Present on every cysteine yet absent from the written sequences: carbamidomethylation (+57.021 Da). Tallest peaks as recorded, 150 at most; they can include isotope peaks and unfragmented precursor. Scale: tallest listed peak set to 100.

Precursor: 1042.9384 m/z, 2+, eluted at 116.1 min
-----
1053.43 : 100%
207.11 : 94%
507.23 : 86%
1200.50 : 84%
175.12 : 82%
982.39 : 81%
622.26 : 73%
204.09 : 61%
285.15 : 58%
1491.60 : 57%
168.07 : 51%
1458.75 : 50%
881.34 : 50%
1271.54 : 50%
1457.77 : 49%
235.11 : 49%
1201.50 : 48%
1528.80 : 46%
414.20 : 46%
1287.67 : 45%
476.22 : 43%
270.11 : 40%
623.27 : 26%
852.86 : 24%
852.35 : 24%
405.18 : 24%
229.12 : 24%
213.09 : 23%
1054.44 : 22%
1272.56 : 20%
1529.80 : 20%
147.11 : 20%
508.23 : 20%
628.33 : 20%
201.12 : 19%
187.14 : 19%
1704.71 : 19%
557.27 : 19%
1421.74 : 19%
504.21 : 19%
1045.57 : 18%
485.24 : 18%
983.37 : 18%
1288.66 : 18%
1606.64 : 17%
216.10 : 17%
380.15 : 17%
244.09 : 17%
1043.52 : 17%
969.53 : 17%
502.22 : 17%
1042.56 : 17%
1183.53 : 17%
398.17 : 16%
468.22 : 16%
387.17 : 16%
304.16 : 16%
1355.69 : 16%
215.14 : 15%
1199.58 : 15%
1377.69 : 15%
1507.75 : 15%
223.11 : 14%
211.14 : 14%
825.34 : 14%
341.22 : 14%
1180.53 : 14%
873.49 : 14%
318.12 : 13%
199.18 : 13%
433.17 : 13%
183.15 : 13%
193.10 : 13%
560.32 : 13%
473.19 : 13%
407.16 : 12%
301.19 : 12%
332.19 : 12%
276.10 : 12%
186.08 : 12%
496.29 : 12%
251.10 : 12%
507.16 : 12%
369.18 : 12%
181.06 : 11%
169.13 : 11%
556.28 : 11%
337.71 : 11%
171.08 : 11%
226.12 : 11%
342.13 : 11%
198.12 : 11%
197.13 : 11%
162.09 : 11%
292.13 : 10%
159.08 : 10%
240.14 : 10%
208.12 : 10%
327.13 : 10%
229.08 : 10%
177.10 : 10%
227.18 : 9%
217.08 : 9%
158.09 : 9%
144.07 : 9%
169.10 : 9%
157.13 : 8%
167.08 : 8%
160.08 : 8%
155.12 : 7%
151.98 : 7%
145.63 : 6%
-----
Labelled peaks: 175.12 y1 +R | 507.23 y4 +ATC | 622.26 y5 +D | 881.34 y8 +GSD | 982.39 y9 +T | 1053.43 y10 +A | 1200.50 y11 +F | 1271.54 y12 +A | 1491.60 y14 +GY | 1606.64 y15 +N(deam) | 852.35 y16(2+) +P | 235.11 b2 +SF | 158.09 y1-NH3 | 318.12 y2-NH3 | 207.11 a2 | 270.11 internal PN(deam)G | 292.13 internal GYA | 407.16 internal N(deam)GYA | 433.17 internal PN(deam)GY | 504.21 internal PN(deam)GYA | 208.12 a2 M+1 | 508.23 y4 M+1 | 852.86 y16(2+) M+1 | 1054.44 y10 M+1 | 1201.50 y11 M+1
First choice: SFFPN(deam)GYAFATGSDDATCR (0.99)
Modifications: deamidation on N5 | Elemental formula: C91H125N23O32S | Calculated mass: 2083.8582 Da | Precursor mass error: +2.0 ppm | Matched intensity: 41% | Source protein: Guanine nucleotide-binding protein subunit beta-4 (GNB4, Q9HAV0) | Observed mass: 2083.862 Da

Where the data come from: The sample is from Homo sapiens. Fragmented by HCD.